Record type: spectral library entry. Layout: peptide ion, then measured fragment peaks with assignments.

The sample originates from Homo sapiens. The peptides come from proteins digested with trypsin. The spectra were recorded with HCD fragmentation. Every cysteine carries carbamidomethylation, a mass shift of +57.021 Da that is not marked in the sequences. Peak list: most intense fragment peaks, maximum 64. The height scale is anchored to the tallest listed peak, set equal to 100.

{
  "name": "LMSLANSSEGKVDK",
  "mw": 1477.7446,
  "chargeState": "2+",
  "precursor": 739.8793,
  "peaks": {"101.072": 13,"110.072": 41,"120.081": 49,"129.103": [100, "y1-H2O"],"130.087": [9, "y1-NH3"],"136.076": 25,"147.113": [41, "y1"],"167.056": 25,"169.134": 90,"173.129": [38, "int. SL-CO"],"175.119": 12,"201.124": [27, "int. SL"],"217.138": [100, "a2"],"222.104": 51,"222.117": 15,"233.166": 54,"239.096": 8,"245.132": [69, "b2"],"261.161": 38,"262.140": [27, "y2"],"272.173": 9,"299.062": 58,"299.172": [7, "int. LAN"],"314.154": [45, "b3-H2O"],"332.165": [60, "b3"],"359.030": 33,"361.209": [9, "y3"],"399.243": 7,"415.037": 12,"427.239": [11, "b4-H2O"],"466.278": 28,"471.294": [9, "y4-H2O"],"472.725": 11,"506.284": 8,"517.760": [11, "y10^2"],"546.324": [20, "y5"],"586.296": 37,"609.775": 10,"612.830": 10,"617.817": [39, "y12^2"],"674.833": 8,"675.373": [8, "y6"],"683.338": [21, "y13^2"],"708.874": 8,"730.875": [7, "parent-H2O^2"],"731.368": [8, "parent-NH3^2"],"760.357": 12,"762.402": [11, "y7"],"849.432": [33, "y8"],"850.450": 8,"944.448": 25,"945.451": 35,"963.476": [68, "y9"],"1001.467": 25,"1002.467": 28,"1017.493": [9, "y10-NH3"],"1034.401": 9,"1034.513": [99, "y10"],"1116.496": 10,"1117.499": 10,"1147.588": [18, "y11"],"1217.557": 8,"1218.554": 25,"1234.625": [76, "y12"]}
}
Confidence: confident

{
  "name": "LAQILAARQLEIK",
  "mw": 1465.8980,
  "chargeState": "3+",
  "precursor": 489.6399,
  "peaks": {"129.066": 11,"129.102": [58, "y1-H2O"],"130.086": [38, "y1-NH3"],"134.993": 28,"147.113": [54, "y1"],"157.133": [100, "a2"],"173.128": 6,"175.119": 15,"183.076": 12,"185.128": [52, "b2"],"196.144": 26,"197.129": 26,"199.180": [11, "int. IL-CO"],"200.103": [23, "int. AQ"],"214.155": [29, "int. QI-CO"],"224.139": 12,"227.174": [5, "int. IL"],"242.150": [10, "int. QI"],"242.186": [17, "y2-H2O"],"260.196": [90, "y2"],"288.202": 6,"313.186": [31, "b3"],"337.223": 5,"338.207": 12,"359.240": 27,"371.229": [6, "y3-H2O"],"422.262": 19,"422.929": 5,"429.264": [4, "y7^2"],"458.309": 51,"464.782": [17, "y8^2"],"482.309": 5,"503.293": 20,"521.325": [46, "y9^2"],"557.375": 14,"577.866": [31, "y10^2"],"598.327": 11,"632.892": [12, "y11-H2O^2"],"633.383": [43, "y11-NH3^2"],"641.893": [37, "y11^2"],"653.404": 6,"658.425": 20,"669.366": 24,"677.415": [38, "y12^2"],"782.451": 36,"786.486": [4, "y6"],"857.510": [6, "y7"],"867.542": 5,"895.536": 35,"911.544": 4,"928.557": [34, "y8"],"978.573": 5,"995.604": 5,"1005.580": 6,"1006.566": 33,"1008.617": 11,"1023.594": 35,"1041.640": [39, "y9"],"1094.625": 23,"1119.662": 5,"1136.686": 10,"1154.711": [10, "y10"],"1207.712": [5, "b11"],"1208.717": [6, "b11 13C"]}
}
Confidence: confident

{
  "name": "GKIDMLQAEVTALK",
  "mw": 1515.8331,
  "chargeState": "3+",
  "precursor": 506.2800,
  "peaks": {"129.066": 9,"129.102": [72, "y1-H2O"],"130.086": [21, "y1-NH3"],"147.112": [38, "y1"],"155.081": [18, "int. TA-H2O"],"173.091": [30, "int. TA"],"183.076": [8, "int. AE-H2O"],"183.112": [25, "int. VT-H2O"],"186.123": [41, "b2"],"201.086": [24, "int. AE"],"201.122": [12, "int. VT"],"217.136": 14,"219.079": [11, "int. DM-CO"],"229.117": [17, "int. ID"],"235.141": 27,"242.149": [18, "int. LQ"],"242.185": [11, "y2-H2O"],"247.074": [15, "int. DM"],"254.149": [30, "int. VTA-H2O"],"259.143": 18,"260.196": [46, "y2"],"269.172": 9,"272.159": [9, "int. VTA"],"281.196": [20, "b3-H2O"],"283.170": 15,"294.144": 12,"299.206": [17, "b3"],"300.157": 8,"312.154": 14,"315.684": 34,"331.233": [44, "y3"],"355.159": 10,"357.248": 8,"360.157": [27, "int. IDM"],"365.180": 12,"383.191": 28,"396.222": [11, "b4-H2O"],"401.200": [11, "int. AEVT"],"414.231": [34, "b4"],"421.240": [20, "y8-H2O^2"],"430.247": [14, "y8^2"],"432.193": 17,"432.280": [87, "y4"],"454.226": 16,"469.276": 17,"472.238": 12,"494.223": 14,"497.271": 17,"513.338": [8, "y5-H2O"],"516.245": 9,"527.254": 14,"531.348": [88, "y5"],"545.273": [100, "b5"],"565.259": 14,"630.360": [9, "a6"],"640.346": [10, "b6-H2O"],"642.380": [18, "y6-H2O"],"658.357": [49, "b6"],"660.390": [57, "y6"],"675.385": 15,"731.427": [100, "y7"],"786.414": [9, "b7"],"842.459": [29, "y8-NH3"],"859.486": [10, "y8"]}
}
Confidence: probable